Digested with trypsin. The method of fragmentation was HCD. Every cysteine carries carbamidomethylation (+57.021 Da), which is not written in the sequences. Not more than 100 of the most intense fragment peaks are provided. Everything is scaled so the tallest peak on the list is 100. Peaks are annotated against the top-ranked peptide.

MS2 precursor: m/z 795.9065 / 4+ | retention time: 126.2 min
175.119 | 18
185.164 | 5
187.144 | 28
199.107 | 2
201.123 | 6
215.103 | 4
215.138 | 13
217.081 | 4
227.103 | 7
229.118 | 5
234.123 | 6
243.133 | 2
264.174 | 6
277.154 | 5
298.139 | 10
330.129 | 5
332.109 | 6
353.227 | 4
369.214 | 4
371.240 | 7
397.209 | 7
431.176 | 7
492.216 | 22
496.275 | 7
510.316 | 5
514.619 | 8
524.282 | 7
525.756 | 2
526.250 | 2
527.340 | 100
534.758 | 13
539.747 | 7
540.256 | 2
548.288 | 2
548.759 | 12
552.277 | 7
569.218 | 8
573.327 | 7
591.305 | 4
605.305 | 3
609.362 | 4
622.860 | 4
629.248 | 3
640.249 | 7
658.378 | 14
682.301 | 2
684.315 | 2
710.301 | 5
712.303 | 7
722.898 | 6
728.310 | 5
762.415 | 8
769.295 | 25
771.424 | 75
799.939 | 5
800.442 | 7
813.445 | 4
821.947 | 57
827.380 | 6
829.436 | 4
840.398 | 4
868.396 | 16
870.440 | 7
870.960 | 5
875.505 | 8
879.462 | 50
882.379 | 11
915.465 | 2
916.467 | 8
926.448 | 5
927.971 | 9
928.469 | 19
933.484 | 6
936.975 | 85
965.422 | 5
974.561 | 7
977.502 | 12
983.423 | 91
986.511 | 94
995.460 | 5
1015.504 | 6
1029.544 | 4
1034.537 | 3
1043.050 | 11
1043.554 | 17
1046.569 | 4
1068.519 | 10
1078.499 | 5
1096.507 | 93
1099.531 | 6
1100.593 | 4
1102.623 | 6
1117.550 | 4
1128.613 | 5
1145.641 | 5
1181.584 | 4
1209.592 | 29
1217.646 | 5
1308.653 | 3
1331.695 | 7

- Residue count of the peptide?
  29 residues in total.

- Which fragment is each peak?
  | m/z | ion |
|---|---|
| 175.119 | y(1) |
| 187.144 | a(2) |
| 199.107 | internal TP |
| 201.123 | internal IS |
| 215.103 | internal VD |
| 215.138 | b(2) |
| 217.081 | internal DT |
| 227.103 | internal PE |
| 229.118 | internal DL |
| 243.133 | internal LE |
| 264.174 | y(4)²⁺ |
| 298.139 | internal PEA |
| 330.129 | internal VDD |
| 332.109 | internal DDT |
| 353.227 | internal PVR |
| 397.209 | b(4)-H2O |
| 431.176 | internal VDDT |
| 492.216 | b(9)²⁺ |
| 496.275 | internal PEAVV |
| 510.316 | y(4)-NH3 |
| 514.619 | y(14)³⁺ |
| 524.282 | a(5) |
| 527.340 | y(4) |
| 539.747 | b(10)-H2O²⁺ |
| 548.759 | b(10)²⁺ |
| 552.277 | b(5) |
| 573.327 | y(10)²⁺ |
| 605.305 | b(11)²⁺ |
| 609.362 | internal PEAVVI |
| 622.860 | y(11)²⁺ |
| 658.378 | y(12)²⁺ |
| 684.315 | a(6) |
| 712.303 | b(6) |
| 722.898 | y(13)²⁺ |
| 762.415 | y(14)-H2O²⁺ |
| 771.424 | y(14)²⁺ |
| 821.947 | y(15)²⁺ |
| 829.436 | y(7)-NH3 |
| 840.398 | a(8) |
| 868.396 | b(8) |
| 879.462 | y(16)²⁺ |
| 916.467 | y(8)-NH3 |
| 927.971 | y(17)-H2O²⁺ |
| 928.469 | y(17)-NH3²⁺ |
| 933.484 | y(8) |
| 936.975 | y(17)²⁺ |
| 965.422 | b(9)-H2O |
| 977.502 | y(18)-H2O²⁺ |
| 983.423 | b(9) |
| 986.511 | y(18)²⁺ |
| 1029.544 | y(9)-NH3 |
| 1034.537 | y(19)-NH3²⁺ |
| 1043.050 | y(19)²⁺ |
| 1043.554 | y(19)²⁺ isotope |
| 1046.569 | y(9) |
| 1068.519 | a(10) |
| 1078.499 | b(10)-H2O |
| 1096.507 | b(10) |
| 1128.613 | y(10)-NH3 |
| 1145.641 | y(10) |
| 1209.592 | b(11) |
| 1308.653 | b(12) |

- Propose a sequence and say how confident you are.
  TLEAHCGVDLIVDDTPEAVVISGFDPVRR
Est. probability: 0.99
Close rivals: none in contention

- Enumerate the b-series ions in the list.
  b2, b5, b6, b8, b9, b10, b11 and b12.

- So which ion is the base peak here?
  The signal at m/z 527.340 corresponds to y(4), namely the last 4 residues (PVRR), charge 1+.

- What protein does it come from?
  Ribonuclease Y 1 (rny1, Q6MNQ3, Bdellovibrio bacteriovorus), residues 236 to 264.